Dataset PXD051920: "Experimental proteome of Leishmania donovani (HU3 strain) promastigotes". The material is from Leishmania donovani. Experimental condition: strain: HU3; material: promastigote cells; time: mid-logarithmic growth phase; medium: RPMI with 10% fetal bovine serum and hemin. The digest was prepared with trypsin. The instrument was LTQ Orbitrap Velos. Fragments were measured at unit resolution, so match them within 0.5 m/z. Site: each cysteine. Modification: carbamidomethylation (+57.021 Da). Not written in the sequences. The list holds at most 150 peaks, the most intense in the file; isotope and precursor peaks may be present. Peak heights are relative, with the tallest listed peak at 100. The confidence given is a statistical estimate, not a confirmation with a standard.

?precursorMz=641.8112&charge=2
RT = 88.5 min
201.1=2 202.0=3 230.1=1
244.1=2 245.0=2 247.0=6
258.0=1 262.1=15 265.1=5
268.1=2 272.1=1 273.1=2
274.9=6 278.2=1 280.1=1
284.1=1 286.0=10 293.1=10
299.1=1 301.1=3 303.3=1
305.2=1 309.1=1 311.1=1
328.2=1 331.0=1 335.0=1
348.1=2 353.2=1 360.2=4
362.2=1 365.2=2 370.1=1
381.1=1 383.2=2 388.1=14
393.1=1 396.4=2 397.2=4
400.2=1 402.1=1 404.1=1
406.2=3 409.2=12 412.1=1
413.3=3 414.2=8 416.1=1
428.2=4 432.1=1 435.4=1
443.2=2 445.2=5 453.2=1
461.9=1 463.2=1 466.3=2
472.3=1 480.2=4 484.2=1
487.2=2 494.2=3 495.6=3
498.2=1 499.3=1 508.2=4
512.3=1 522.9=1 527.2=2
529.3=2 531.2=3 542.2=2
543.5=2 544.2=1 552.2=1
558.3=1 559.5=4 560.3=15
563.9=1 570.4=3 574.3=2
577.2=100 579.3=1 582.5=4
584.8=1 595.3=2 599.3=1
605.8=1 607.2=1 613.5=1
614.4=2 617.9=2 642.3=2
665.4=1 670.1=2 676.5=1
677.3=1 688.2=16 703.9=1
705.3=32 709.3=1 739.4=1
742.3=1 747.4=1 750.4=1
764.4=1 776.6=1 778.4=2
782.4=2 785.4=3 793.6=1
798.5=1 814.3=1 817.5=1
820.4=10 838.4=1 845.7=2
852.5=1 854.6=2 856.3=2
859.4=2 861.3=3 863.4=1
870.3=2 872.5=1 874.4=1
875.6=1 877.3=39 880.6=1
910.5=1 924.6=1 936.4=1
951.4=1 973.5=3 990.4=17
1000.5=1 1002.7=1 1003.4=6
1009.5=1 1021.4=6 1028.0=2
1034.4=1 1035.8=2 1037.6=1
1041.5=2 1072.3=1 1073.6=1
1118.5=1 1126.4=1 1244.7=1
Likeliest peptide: EYLGDQPAFSR (99%)
Modifications: none
Calculated monoisotopic mass: 1281.5990 Da
Mass error: +6.9 ppm
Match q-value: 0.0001
Neutral mass: 1281.608 Da
Order not fixed by the main ion series: E1-Y2, S10-R11
Identified fragments:
- 262.1: y2+
- 409.2: y3+
- 480.2: y4+
- 577.2: y5+
- 705.3: y6+
- 820.4: y7+
- 877.3: y8+
- 990.4: y9+
- 293.1: b2+
- 406.2: b3+
- 1021.4: b9+
- 245.0: y2-NH3+
- 859.4: y8-H2O+
- 973.5: y9-NH3+
- 388.1: b3-H2O+
- 445.2: b4-H2O+
- 688.2: b6-H2O+
- 785.4: b7-H2O+
- 856.3: b8-H2O+
- 1003.4: b9-H2O+
- 265.1: a2+
- 560.3: y5-NH3+ or b5-H2O+